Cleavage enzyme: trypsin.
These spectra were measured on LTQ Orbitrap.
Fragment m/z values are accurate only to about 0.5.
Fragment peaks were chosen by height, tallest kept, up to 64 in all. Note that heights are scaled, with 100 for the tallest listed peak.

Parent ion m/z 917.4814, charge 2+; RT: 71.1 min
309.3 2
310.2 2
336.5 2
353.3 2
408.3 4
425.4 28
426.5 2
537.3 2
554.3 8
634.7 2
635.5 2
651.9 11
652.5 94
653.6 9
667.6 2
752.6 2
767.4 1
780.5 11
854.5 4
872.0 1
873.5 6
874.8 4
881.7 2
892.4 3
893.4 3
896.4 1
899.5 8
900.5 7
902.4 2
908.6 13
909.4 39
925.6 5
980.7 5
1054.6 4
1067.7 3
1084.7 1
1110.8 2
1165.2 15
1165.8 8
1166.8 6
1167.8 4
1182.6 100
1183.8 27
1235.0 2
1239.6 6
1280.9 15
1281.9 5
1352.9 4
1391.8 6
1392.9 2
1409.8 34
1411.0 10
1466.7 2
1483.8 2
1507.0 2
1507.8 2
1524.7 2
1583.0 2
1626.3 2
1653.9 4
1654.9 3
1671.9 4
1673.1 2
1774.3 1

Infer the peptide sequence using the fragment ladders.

Neutral mass 1832.948 Da (precursor m/z 917.4814, 2+).

y series read C-terminus first; origin at water plus a proton (19.018):
y(n) 652.5: +633.5 = a stretch that the mass alone does not identify
y(n) 767.4: +114.9 = D
y(n) 854.5: +87.1 = S
y(n) 925.6: +71.1 = A
y(n) 1054.6: +129.0 = E
y(n) 1280.9: +226.3 = a gap, perhaps E + P, or L/I + L/I
y(n) 1409.8: +128.9 = E
y(n) 1524.7: +114.9 = D
y(n) 1671.9: +147.2 = F
From the final y ion to the full peptide (MH+): 162.1 = a stretch that the mass alone does not identify

Beginning at a proton (1.007), read the b ions from the N-terminus:
b(n) 310.2: +309.2 = a stretch that the mass alone does not identify
b(n) 425.4: +115.2 = D
b(n) 554.3: +128.9 = E
b(n) 667.6: +113.3 = L/I
b(n) 780.5: +112.9 = L/I
b(n) 980.7: +200.2 = a gap, perhaps A + E, or L/I + S, or T + V
b(n) 1067.7: +87.0 = S
b(n) 1182.6: +114.9 = D
b(n) 1239.6: +57.0 = G
b(n) 1352.9: +113.3 = L/I
b(n) 1483.8: +130.9 = M
b(n) 1583.0: +99.2 = V
Subtracting water and the last b ion from MH+: 232.9 = a stretch that the mass alone does not identify

Result: [162.1 Da]FDELLEASDGLMV[232.9 Da], incomplete where a mass is shown. L stands for leucine or isoleucine, which have the same mass.

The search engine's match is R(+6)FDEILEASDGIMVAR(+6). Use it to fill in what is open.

Gap 162.1 -> R(+6) (162.121)
Gap 232.9 -> AR(+6) (233.158)
Its calculated mass is 1832.949 Da, and the precursor gives 1832.948.

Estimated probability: 99%
Fragment matches:
| m/z | ion |
|---|---|
| 652.5 | y6 |
| 767.4 | y7 |
| 854.5 | y8 |
| 925.6 | y9 |
| 1054.6 | y10 |
| 1280.9 | y12 |
| 1409.8 | y13 |
| 1524.7 | y14 |
| 1671.9 | y15 |
| 310.2 | b2 |
| 425.4 | b3 |
| 554.3 | b4 |
| 667.6 | b5 |
| 780.5 | b6 |
| 980.7 | b8 |
| 1067.7 | b9 |
| 1182.6 | b10 |
| 1239.6 | b11 |
| 1352.9 | b12 |
| 1483.8 | b13 |
| 1583.0 | b14 |
| 635.5 | y6-NH3 |
| 1391.8 | y13-H2O |
| 1507.8 | y14-NH3 |
| 408.3 | b3-NH3 |
| 537.3 | b4-NH3 |
| 892.4 | b7-NH3 |
| 752.6 | a6 |
| 426.5 | b3 iso1 |
| 653.6 | y6 iso1 |
| 1183.8 | b10 iso1 |
| 1281.9 | y12 iso1 |
| 1411.0 | y13 iso1 |
| 1673.1 | y15 iso1 |